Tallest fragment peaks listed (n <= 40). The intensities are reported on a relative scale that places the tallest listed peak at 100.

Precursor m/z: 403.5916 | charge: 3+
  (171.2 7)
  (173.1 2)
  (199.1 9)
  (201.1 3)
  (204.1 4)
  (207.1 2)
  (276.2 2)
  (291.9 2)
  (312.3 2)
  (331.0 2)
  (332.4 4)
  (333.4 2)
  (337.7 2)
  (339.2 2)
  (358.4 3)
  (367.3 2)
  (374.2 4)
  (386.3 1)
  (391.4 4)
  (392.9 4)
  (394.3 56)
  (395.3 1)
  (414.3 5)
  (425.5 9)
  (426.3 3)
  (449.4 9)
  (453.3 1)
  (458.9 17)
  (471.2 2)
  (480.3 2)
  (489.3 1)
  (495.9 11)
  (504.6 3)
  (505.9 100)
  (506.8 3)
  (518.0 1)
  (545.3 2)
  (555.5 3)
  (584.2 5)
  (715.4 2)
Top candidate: VVIISDPLKPK
How sure: 95%
Modified residues: none
Chemical formula: C57H101N13O15
Error: -0.9 ppm
Explained intensity: 48%
Measured neutral mass: 1207.753 Da
What each peak is:
  (171.2 7) "a2"
  (173.1 2) "?"
  (199.1 9) "b2"
  (201.1 3) "?"
  (204.1 4) "?"
  (207.1 2) "?"
  (276.2 2) "?"
  (291.9 2) "y5^2"
  (312.3 2) "?"
  (331.0 2) "?"
  (332.4 4) "?"
  (333.4 2) "?"
  (337.7 2) "?"
  (339.2 2) "?"
  (358.4 3) "?"
  (367.3 2) "?"
  (374.2 4) "?"
  (386.3 1) "?"
  (391.4 4) "?"
  (392.9 4) "y7^2"
  (394.3 56) "?"
  (395.3 1) "?"
  (414.3 5) "?"
  (425.5 9) "b4"
  (426.3 3) "?"
  (449.4 9) "y8^2"
  (453.3 1) "?"
  (458.9 17) "?"
  (471.2 2) "?"
  (480.3 2) "?"
  (489.3 1) "?"
  (495.9 11) "?"
  (504.6 3) "?"
  (505.9 100) "y9^2"
  (506.8 3) "?"
  (518.0 1) "?"
  (545.3 2) "?"
  (555.5 3) "y10^2"
  (584.2 5) "?"
  (715.4 2) "?"

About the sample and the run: The biological source of the sample is Magallana gigas. The peptides result from digestion with trypsin. Fragment tolerance: 0.5 m/z.